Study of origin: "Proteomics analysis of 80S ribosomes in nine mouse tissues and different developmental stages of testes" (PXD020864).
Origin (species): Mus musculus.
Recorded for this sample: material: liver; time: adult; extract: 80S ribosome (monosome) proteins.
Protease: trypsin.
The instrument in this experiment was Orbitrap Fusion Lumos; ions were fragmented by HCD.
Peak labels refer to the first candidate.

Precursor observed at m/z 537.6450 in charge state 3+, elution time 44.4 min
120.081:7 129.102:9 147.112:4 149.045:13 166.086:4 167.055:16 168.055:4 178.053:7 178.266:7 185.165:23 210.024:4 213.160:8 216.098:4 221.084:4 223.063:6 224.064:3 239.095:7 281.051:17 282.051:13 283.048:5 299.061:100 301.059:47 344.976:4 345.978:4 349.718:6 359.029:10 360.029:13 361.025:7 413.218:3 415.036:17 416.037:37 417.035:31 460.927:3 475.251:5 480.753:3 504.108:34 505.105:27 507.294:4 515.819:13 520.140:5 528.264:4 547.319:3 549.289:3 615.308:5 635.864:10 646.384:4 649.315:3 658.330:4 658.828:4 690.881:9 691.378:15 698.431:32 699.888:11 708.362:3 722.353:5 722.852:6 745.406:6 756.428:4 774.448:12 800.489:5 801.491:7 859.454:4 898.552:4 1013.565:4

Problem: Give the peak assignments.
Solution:
129.102 → y(1)-H2O
147.112 → y(1)
185.165 → a(2)
213.160 → b(2)
349.718 → y(6)^2
507.294 → y(9)^2
635.864 → y(12)^2
690.881 → y(13)-H2O^2
691.378 → y(13)-NH3^2
698.431 → y(6)
699.888 → y(13)^2
756.428 → y(14)^2
898.552 → y(8)
1013.565 → y(9)

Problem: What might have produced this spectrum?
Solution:
1) VIQGSLDSLPQAVRK	0.99

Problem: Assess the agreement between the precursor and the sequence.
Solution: The m/z should be 537.6457 in theory, so the error is -1.2 ppm.